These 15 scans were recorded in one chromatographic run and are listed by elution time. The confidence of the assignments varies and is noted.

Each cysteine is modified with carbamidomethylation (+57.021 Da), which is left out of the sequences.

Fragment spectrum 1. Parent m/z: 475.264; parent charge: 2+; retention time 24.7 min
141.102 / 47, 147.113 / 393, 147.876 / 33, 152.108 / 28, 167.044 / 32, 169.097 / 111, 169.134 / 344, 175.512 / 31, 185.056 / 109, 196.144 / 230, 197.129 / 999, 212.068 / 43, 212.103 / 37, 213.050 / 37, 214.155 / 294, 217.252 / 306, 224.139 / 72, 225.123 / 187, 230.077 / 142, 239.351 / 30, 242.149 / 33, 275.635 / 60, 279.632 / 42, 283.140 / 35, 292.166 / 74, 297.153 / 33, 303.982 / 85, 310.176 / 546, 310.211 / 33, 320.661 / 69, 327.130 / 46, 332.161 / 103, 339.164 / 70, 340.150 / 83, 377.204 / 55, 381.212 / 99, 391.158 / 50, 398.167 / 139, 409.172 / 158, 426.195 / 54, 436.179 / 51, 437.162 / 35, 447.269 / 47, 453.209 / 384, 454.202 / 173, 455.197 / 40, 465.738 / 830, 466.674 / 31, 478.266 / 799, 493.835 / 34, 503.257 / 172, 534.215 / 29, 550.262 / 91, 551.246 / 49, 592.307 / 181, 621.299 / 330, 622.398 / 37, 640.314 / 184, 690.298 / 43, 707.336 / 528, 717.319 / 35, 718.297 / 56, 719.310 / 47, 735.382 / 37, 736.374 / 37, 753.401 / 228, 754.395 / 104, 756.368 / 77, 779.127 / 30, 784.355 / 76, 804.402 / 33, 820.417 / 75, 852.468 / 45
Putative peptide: PVLHGQGNK - secure
Backbone bonds with an ion: 5 of 8
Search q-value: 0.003
Specificity: one end was not made by the enzyme
Order taken from the database: G5-N8
Labelled peaks:
147.113 y1
503.257 y5
640.314 y6
320.661 y6++
753.401 y7
377.204 y7++
852.468 y8
197.129 b2
310.211 b3
447.269 b4
224.139 b4++
736.374 y7-NH3
169.134 a2

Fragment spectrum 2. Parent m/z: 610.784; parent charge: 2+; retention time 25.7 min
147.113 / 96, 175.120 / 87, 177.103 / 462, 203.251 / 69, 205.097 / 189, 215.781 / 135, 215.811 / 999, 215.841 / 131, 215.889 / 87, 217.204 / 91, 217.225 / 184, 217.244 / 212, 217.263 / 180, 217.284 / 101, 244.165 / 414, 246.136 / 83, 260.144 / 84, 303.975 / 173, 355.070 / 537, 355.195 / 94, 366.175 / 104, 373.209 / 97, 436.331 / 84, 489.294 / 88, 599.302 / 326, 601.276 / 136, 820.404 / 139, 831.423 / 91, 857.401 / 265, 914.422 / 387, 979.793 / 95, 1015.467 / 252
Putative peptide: GFTGGSNPEEPK isolated at M+1 - secure
Backbone bonds with an ion: 7 of 11
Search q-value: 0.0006
Order taken from the database: G1-F2, G5-N7, P8-E9
Labelled peaks:
147.113 y1
244.165 y2
373.209 y3
599.302 y5
857.401 y8
914.422 y9
1015.467 y10
205.097 b2
355.195 y3-H2O
177.103 a2
601.276 precursor-H2O++

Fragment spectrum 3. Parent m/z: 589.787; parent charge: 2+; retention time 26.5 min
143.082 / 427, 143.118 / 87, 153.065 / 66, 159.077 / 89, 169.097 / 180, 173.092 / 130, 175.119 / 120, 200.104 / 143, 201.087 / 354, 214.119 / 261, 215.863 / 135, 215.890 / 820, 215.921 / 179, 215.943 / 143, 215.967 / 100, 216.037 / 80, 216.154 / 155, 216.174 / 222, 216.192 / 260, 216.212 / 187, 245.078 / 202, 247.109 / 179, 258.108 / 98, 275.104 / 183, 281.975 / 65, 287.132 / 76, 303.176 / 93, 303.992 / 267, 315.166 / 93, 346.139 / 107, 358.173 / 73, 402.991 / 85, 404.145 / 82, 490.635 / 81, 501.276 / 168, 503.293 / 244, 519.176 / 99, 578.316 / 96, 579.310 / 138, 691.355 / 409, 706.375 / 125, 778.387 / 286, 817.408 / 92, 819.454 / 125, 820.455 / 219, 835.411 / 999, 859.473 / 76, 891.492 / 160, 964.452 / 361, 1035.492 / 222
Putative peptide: AAAEGSGMSIQR isolated at M+1 - secure
Backbone bonds with an ion: 8 of 11
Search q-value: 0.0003
Order taken from the database: G7-M8, S9-I10
Labelled peaks:
175.119 y1
303.176 y2
503.293 y4
691.355 y6
778.387 y7
835.411 y8
964.452 y9
1035.492 y10
143.082 b2
214.119 b3
258.108 int AEG

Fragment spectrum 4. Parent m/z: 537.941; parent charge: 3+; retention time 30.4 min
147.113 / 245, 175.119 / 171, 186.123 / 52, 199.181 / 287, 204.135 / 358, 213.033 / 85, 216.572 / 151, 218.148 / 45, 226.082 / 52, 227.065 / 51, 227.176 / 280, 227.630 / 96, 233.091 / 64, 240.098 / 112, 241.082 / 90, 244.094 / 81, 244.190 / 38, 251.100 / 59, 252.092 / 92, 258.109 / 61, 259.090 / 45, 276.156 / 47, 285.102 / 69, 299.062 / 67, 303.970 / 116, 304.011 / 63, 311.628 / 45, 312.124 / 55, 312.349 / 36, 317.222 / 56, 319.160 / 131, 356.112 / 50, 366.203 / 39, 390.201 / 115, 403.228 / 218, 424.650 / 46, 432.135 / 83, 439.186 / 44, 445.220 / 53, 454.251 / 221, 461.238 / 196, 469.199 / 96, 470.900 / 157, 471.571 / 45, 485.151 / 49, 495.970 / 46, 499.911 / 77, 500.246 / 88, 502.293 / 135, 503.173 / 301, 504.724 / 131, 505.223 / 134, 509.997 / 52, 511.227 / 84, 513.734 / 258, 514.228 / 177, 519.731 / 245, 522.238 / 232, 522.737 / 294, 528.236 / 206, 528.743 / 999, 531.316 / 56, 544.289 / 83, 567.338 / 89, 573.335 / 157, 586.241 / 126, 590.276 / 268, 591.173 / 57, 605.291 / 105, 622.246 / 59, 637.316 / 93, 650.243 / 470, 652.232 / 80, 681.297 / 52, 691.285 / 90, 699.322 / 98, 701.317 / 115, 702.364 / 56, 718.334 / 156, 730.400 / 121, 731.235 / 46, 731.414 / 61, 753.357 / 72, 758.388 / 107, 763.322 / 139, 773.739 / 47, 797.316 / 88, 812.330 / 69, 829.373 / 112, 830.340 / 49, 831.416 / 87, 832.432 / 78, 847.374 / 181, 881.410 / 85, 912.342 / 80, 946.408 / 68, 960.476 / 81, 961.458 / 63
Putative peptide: LSHDATGAQYLHAAR isolated at M+1 - probable
Backbone bonds with an ion: 9 of 14
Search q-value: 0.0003
Order taken from the database: D4-A5, T6-A8, H12-A14
Labelled peaks:
175.119 y1
454.251 y4
227.630 y4++
567.338 y5
730.400 y6
544.289 y10++
637.316 y12++
470.900 y13+++
499.911 y14+++
753.357 b8
881.410 b9
522.737 b10++
513.734 b10-H2O++
514.228 b10-NH3++
500.246 y14+++ isotope

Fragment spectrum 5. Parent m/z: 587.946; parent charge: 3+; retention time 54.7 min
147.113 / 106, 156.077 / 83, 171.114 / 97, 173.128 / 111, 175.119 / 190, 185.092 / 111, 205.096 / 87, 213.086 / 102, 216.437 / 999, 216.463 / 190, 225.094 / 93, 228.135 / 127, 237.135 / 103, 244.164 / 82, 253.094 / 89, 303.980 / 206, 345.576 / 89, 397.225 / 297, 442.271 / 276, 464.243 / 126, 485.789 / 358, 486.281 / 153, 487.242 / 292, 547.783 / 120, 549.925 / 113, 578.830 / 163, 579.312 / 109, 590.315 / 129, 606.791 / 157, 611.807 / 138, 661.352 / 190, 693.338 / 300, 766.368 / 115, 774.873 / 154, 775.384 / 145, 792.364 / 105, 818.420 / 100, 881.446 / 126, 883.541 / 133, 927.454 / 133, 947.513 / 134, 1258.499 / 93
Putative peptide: DPYYQWDHPDLRR isolated at M+1 - secure
Backbone bonds with an ion: 6 of 12
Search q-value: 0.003
Order taken from the database: D1-P2, W6-D7, H8-R12
Labelled peaks:
175.119 y1
397.225 y6++
547.783 y8++
611.807 y9++
693.338 y10++
774.873 y11++
213.086 b2
766.368 y11-NH3++
185.092 a2

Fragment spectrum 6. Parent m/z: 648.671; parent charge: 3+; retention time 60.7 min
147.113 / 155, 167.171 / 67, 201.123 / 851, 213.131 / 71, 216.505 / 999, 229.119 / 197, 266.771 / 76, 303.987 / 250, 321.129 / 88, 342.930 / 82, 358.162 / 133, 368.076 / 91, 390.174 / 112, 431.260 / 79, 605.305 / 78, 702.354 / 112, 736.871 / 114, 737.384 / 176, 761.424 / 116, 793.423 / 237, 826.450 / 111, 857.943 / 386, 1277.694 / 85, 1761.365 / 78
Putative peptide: DLEIERPVLGM(+15.99)NENAVK isolated at M+1 - probable
Backbone bonds with an ion: 4 of 16
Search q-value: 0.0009
Order taken from the database: D1-L2, I4-E13, N14-V16
Labelled peaks:
147.113 y1
431.260 y4
793.423 y14++
857.943 y15++
229.119 b2
358.162 b3
761.424 y14-CH4SO++
201.123 a2

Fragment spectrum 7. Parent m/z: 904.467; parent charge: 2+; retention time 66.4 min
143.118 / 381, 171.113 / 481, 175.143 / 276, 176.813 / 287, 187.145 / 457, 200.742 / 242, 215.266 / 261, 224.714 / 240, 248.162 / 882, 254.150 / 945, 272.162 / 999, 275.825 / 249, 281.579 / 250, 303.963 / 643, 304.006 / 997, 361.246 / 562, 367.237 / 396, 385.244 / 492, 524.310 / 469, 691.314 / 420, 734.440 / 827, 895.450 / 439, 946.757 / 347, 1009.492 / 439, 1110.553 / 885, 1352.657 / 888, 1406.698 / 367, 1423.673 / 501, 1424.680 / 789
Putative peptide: AVTIANQTN(+0.98)CPLYITK - secure
Backbone bonds with an ion: 10 of 15
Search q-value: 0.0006
Order taken from the database: A1-V2, N6-Q7, N9-C10, P11-L12, T15-K16
Labelled peaks:
248.162 y2
361.246 y3
524.310 y4
734.440 y6
1009.492 y8
1110.553 y9
1352.657 y11
1423.673 y12
171.113 b2
272.162 b3
385.244 b4
254.150 b3-H2O
367.237 b4-H2O
143.118 a2
895.450 precursor-H2O++
1424.680 y12 isotope

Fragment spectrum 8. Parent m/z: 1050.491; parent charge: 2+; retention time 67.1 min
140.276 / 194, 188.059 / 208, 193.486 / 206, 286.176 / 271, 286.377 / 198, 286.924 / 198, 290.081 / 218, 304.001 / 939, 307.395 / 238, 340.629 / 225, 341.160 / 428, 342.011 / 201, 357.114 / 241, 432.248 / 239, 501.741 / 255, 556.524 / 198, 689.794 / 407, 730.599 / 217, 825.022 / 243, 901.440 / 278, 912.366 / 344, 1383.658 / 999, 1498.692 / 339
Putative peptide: WTALEDPQEQSQTGAFYK isolated at M+1 - uncertain
Labelled peaks:
901.440 y8
1383.658 y12
1498.692 y13
341.160 b3-H2O
286.176 int TAL

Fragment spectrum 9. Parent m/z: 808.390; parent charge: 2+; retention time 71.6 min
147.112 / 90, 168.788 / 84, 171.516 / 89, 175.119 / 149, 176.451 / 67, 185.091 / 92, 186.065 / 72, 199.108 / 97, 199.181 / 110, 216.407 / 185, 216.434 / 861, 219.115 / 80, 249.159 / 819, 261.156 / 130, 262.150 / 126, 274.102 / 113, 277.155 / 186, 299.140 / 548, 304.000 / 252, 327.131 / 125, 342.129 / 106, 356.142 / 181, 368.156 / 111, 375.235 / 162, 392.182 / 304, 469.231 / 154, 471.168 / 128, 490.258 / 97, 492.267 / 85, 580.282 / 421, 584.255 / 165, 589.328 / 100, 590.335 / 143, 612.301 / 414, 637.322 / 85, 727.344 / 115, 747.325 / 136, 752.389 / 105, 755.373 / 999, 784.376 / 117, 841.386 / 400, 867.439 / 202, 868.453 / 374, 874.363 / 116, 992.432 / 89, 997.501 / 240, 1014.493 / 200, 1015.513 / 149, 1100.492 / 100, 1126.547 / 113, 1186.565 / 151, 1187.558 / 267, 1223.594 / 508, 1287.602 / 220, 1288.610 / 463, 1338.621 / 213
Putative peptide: YIDPEELPAYYGGK isolated at M+1 - secure
Backbone bonds with an ion: 8 of 13
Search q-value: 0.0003
Order taken from the database: Y1-I2, P8-Y11
Labelled peaks:
147.112 y1
261.156 y3
755.373 y7
868.453 y8
997.501 y9
1126.547 y10
1223.594 y11
612.301 y11++
1338.621 y12
277.155 b2
392.182 b3
747.325 b6
249.159 a2
342.129 int DPE
356.142 int PEE
469.231 int PEEL
637.322 int PEELPA

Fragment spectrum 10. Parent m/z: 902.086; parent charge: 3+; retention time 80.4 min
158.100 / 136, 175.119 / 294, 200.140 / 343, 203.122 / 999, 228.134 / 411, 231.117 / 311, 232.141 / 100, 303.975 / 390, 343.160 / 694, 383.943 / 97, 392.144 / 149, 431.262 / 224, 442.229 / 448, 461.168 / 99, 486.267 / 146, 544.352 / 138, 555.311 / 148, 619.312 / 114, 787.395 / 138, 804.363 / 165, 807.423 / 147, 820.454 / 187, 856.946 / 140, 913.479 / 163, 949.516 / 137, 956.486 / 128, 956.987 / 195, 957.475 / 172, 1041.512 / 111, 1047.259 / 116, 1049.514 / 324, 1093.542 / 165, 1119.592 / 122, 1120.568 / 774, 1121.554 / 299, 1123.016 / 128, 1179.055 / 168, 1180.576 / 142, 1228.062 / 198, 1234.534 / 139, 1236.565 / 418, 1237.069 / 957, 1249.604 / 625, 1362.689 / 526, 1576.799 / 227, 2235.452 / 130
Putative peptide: MVDDGSGEAEVWRIEDNELAPVDR isolated at M+2 - probable
Backbone bonds with an ion: 8 of 23
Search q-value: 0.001
Order taken from the database: M1-V2, G5-S6, G7-E8, A9-D16, N17-A20, P21-D23
Labelled peaks:
175.119 y1
486.267 y4
913.479 y8
956.486 y16++
1049.514 y18++
1121.554 y20++
1179.055 y21++
1236.565 y22++
231.117 b2
461.168 b4
1228.062 y22-NH3++
203.122 a2
956.987 y16++ isotope
1237.069 y22++ isotope

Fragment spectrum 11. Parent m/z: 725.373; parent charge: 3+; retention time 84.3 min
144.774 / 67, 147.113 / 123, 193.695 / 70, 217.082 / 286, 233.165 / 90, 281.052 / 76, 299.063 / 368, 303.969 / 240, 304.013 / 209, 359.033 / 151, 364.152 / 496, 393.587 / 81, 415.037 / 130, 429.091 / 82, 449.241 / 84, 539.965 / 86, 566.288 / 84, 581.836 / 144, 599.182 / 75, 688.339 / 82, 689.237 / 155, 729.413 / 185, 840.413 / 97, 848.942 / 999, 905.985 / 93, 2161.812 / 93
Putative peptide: TDFIPLLDNDGKDPGTVVEK isolated at M+1 - probable
Backbone bonds with an ion: 5 of 19
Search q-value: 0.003
Order taken from the database: T1-D2, P5-D13, P14-E19
Labelled peaks:
147.113 y1
729.413 y7
848.942 y16++
217.082 b2
364.152 b3
840.413 y16-NH3++

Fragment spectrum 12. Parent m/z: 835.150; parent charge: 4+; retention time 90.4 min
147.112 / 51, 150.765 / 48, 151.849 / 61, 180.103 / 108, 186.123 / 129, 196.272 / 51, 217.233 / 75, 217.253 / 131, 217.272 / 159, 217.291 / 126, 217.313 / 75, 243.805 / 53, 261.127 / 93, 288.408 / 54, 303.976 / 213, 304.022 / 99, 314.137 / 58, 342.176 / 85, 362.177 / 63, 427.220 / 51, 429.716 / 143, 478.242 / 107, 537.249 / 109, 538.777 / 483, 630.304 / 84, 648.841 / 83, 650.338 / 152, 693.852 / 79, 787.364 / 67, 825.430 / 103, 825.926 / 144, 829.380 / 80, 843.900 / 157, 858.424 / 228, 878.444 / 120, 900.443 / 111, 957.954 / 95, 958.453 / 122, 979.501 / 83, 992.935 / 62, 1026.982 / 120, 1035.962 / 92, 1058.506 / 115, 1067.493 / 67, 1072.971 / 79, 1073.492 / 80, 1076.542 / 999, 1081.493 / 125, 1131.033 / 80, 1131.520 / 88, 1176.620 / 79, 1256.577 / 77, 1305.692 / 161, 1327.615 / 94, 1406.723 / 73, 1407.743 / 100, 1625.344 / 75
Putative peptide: GHHVAQLDPLGIM(+15.99)DADLDSCVPTDIITSSDK isolated at M+1 - probable
Backbone bonds with an ion: 13 of 30
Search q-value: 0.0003
Order taken from the database: G1-Q6, L7-D8, L10-D16, S19-C20, D24-I25, T27-D30
Labelled peaks:
147.112 y1
537.249 y5
650.338 y6
878.444 y8
979.501 y9
1076.542 y10
538.777 y10++
630.304 b6
858.424 b8
429.716 b8++
478.242 b9++
843.900 b16++
900.443 b17++
957.954 b18++
1081.493 b20++
1131.033 b21++
314.137 b3-H2O
1072.971 b20-NH3++
261.127 int IM(+15.99)
427.220 int PTDI
958.453 b18++ isotope

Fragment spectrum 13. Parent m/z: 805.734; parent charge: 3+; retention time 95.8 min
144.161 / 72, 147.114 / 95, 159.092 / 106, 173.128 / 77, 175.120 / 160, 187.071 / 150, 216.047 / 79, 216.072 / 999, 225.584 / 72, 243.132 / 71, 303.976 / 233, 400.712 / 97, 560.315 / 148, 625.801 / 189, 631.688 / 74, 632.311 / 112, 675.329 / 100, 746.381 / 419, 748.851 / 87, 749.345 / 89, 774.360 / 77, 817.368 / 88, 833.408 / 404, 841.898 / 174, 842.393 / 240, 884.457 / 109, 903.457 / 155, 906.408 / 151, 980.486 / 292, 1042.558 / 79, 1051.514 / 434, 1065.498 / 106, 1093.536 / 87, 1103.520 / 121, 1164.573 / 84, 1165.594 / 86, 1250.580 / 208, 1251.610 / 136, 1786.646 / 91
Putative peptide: KTDLDETVSNFIAFSGEGQSLR isolated at M+1 - probable
Backbone bonds with an ion: 8 of 21
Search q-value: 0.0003
Order taken from the database: K1-N10, G16-E17, G18-L21
Labelled peaks:
175.120 y1
560.315 y5
746.381 y7
833.408 y8
980.486 y9
1051.514 y10
1103.520 b10
1250.580 b11
625.801 b11++

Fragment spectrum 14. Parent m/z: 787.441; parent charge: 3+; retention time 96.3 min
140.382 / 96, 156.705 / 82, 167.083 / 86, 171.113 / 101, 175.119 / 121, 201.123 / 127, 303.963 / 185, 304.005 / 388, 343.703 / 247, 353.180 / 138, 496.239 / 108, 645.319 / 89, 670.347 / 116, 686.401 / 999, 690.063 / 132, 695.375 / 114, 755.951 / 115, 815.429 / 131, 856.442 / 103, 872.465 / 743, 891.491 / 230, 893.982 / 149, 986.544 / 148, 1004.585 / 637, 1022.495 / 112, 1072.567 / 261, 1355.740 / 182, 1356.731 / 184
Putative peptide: AKPSPVDPVIPSVSLGEPPLGFR isolated at M+1 - probable
Backbone bonds with an ion: 8 of 22
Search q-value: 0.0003
Order taken from the database: A1-D7, P8-V9, P11-V13, S14-L15, P18-F22
Labelled peaks:
175.119 y1
686.401 y6
343.703 y6++
815.429 y7
872.465 y8
1072.567 y10
1355.740 y13
695.375 b7
891.491 b9
1004.585 b10
1356.731 b14-H2O
171.113 int LG
201.123 int SL
496.239 int PSPVD

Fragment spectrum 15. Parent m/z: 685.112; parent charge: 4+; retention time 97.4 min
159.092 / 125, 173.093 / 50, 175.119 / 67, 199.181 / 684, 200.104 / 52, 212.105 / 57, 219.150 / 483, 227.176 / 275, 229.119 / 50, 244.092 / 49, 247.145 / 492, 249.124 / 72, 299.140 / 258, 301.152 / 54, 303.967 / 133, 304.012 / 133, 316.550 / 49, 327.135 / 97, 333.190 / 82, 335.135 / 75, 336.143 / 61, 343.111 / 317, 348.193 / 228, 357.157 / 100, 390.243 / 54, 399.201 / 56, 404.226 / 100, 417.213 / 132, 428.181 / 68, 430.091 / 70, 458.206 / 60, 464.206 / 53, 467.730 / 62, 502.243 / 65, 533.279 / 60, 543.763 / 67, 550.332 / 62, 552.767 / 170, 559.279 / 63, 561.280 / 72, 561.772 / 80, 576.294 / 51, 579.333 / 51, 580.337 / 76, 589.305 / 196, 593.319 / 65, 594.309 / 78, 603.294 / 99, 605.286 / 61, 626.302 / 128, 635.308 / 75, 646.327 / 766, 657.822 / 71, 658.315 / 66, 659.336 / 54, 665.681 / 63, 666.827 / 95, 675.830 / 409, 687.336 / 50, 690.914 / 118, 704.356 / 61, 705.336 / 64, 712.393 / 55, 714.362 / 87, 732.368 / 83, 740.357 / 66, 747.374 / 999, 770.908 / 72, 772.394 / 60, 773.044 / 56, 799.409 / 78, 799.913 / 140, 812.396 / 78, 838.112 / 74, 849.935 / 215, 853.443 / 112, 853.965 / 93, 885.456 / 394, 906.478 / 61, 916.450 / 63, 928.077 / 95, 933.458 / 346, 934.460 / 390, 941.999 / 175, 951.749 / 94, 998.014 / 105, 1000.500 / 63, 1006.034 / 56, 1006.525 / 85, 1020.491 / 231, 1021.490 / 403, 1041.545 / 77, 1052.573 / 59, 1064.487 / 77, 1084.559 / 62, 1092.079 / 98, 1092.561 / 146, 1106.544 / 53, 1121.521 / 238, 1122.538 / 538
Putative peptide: IIYYTAQIATGILHLHDM(+15.99)DIVYR isolated at M+2 - secure
Backbone bonds with an ion: 17 of 22
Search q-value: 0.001
Order taken from the database: H14-L15, H16-D17, I20-Y22
Labelled peaks:
175.119 y1
550.332 y4
333.190 y5++
812.396 y6
1064.487 y8
657.822 y10++
714.362 y11++
770.908 y12++
799.409 y13++
533.279 y13+++
849.935 y14++
885.456 y15++
941.999 y16++
1006.034 y17++
1041.545 y18++
1092.079 y19++
227.176 b2
390.243 b3
853.443 b7
1084.559 b19-H2O++
199.181 a2
301.152 int TAQ
428.181 int YYT
799.913 y13++ isotope

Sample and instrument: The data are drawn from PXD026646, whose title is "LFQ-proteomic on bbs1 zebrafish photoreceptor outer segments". Sample: Danio rerio. Study of the role of Bbs1/BBSome in zebrafish photoreceptor outer segment protein composition. Outer segments were mechanically isolated and sucrose-gradient enriched from adult (5 month) zygotic bbs1 mutants and wild-type sibling controls (4 pooled samples each) and analysed by label-free quantitative proteomics. Experimental condition: material: photoreceptor outer segments (retina); genotype: bbs1 knockout; time: adult, 5 months; extract: sucrose gradient enriched outer segments. Proteolysis: trypsin. Note that the data were acquired on Q Exactive HF with HCD fragmentation.